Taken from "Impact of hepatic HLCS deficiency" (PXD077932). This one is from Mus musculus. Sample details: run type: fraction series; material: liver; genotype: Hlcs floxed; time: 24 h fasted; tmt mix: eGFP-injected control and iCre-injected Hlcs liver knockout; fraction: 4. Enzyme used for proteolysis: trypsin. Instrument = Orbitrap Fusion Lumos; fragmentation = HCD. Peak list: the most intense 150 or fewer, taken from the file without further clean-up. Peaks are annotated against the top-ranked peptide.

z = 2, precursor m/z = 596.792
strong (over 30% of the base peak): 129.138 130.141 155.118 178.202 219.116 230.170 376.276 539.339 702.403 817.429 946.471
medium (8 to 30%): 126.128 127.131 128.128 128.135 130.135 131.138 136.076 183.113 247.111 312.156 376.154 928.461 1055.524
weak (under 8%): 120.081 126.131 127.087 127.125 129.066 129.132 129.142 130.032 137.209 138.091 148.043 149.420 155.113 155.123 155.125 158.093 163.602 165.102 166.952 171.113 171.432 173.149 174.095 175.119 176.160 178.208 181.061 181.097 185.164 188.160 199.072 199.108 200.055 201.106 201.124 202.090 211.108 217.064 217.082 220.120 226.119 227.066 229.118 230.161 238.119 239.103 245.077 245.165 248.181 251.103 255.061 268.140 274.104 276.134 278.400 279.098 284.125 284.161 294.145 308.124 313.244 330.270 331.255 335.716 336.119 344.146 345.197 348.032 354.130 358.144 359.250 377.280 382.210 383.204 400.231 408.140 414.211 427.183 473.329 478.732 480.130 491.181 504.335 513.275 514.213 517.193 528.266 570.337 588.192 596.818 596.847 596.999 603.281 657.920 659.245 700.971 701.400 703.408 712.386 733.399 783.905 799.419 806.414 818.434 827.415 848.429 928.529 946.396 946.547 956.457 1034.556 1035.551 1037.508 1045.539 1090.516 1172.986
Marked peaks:
376.276  y1 +K[TMT6plex]
539.339  y2 +Y
702.403  y3 +Y
817.429  y4 +D
946.471  y5 +E
1045.539  y6 +V
247.111  b2 +M[Oxidation]V
376.154  b3 +E
491.181  b4 +D
359.250  y1-17
799.419  y4-18
928.461  y5-18
183.113  b2-64
312.156  b3-64
358.144  b3-18
427.183  b4-64
219.116  a2
201.124  internal VE-28
211.108  internal VE-18
217.082  internal ED-28
227.066  internal ED-18
229.118  internal VE
245.077  internal ED
251.103  internal DY-28
279.098  internal DY
344.146  internal VED
408.140  internal EDY
136.076  immonium Y
230.170  whole tag
126.128  reporter
126.131  reporter
127.125  reporter
127.131  reporter
128.128  reporter
128.135  reporter
129.132  reporter
129.138  reporter
129.142  reporter
130.135  reporter
130.141  reporter
131.138  reporter
220.120  a2 isotope
377.280  y1 isotope
703.408  y3 isotope
818.434  y4 isotope
Candidate sequences:
- M[Oxidation]VEDYYK[TMT6plex] 99%
Modifications: oxidation on M1 and a TMT 6/10/11-plex tag on K7
Elemental formula: C51[13C]4H82N9[15N]O17S
Calculated monoisotopic mass: 1191.5685 Da
Bonds covered: 6 of 6
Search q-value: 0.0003
Measured neutral mass: 1191.569 Da